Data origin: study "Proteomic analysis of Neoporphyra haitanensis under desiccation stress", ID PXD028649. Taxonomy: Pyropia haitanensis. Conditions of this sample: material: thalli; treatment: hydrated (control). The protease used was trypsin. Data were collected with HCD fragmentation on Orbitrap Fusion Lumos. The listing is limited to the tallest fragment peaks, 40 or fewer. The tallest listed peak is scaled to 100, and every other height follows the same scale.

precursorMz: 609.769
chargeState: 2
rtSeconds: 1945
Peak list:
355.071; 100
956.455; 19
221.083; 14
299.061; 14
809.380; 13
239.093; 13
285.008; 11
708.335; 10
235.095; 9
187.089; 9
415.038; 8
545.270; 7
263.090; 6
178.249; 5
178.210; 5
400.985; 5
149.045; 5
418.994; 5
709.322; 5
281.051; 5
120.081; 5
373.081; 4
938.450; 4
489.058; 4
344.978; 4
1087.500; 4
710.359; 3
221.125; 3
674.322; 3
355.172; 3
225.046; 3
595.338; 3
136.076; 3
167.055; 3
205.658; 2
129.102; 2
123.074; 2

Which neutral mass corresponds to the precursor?
It is 1217.523 Da, since (m/z − 1.00728) × 2 gives that value.

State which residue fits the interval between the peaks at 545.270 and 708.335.
The step is 163.065; tyrosine (Y) has residue mass 163.063 and matches it.

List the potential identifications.
MMFTYGDTPR 0.99

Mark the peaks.
120.081 (F immonium), 136.076 (Y immonium), 235.095 (a2), 263.090 (b2), 545.270 (y5), 708.335 (y6), 809.380 (y7), 938.450 (y8-H2O), 956.455 (y8), 1087.500 (y9)

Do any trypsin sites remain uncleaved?
No missed sites.

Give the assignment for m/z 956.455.
The signal at m/z 956.455 is annotated y8: the last 8 residues (FTYGDTPR), charge 1+.

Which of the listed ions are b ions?
b2.